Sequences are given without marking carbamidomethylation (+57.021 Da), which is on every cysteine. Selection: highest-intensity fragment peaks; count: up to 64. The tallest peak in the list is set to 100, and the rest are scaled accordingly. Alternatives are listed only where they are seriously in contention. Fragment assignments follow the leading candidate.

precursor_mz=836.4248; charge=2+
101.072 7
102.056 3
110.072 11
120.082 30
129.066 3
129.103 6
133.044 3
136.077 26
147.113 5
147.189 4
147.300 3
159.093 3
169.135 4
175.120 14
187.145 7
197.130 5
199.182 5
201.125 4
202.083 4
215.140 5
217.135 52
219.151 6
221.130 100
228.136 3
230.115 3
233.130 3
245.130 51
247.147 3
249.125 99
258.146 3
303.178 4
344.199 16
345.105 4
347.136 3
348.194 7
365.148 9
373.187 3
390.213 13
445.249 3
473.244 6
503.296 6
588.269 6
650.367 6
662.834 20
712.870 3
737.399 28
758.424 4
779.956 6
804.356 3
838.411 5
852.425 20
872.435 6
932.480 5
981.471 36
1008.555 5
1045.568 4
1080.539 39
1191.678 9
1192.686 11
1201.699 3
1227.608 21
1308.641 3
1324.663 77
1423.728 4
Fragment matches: 101.072 (immonium Q), 102.056 (immonium E), 120.082 (immonium F), 169.135 (VP-CO internal), 175.120 (y1), 197.130 (VP internal), 201.125 (IS internal), 217.135 (PF-CO internal), 219.151 (FV-CO internal), 221.130 (a2), 245.130 (PF internal), 247.147 (FV internal), 249.125 (b2), 303.178 (y2), 344.199 (FVP internal), 348.194 (b3), 373.187 (y3-NH3), 390.213 (y3), 445.249 (b4), 473.244 (PFVE internal), 503.296 (y4), 588.269 (PFVED internal), 650.367 (y5), 662.834 (y11^2), 737.399 (y6), 852.425 (y7), 981.471 (y8), 1080.539 (y9), 1227.608 (y10), 1324.663 (y11), 1423.728 (y12)
Leading candidate: TFVPFVEDSFISQR
Posterior probability: 99%
Formula: C78H114N18O23 | Theoretical neutral mass: 1670.8304 Da | Precursor mass error: +2.8 ppm | Intensity explained: 80% | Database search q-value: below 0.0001 | Protein match: Ubiquinone-binding protein (CAALFM_C503530CA, A0A1D8PNQ2) | Location: 52-65 | Measured neutral mass: 1670.835 Da | Stretches of unproven order: T1-F2

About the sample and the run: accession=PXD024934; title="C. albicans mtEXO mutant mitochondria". The sample was sourced from Candida albicans. Conditions of this sample: material: isolated mitochondria; extract: FASP trypsin digest. The sample was digested using trypsin. Mass spectrometer LTQ Orbitrap Elite, fragmentation HCD.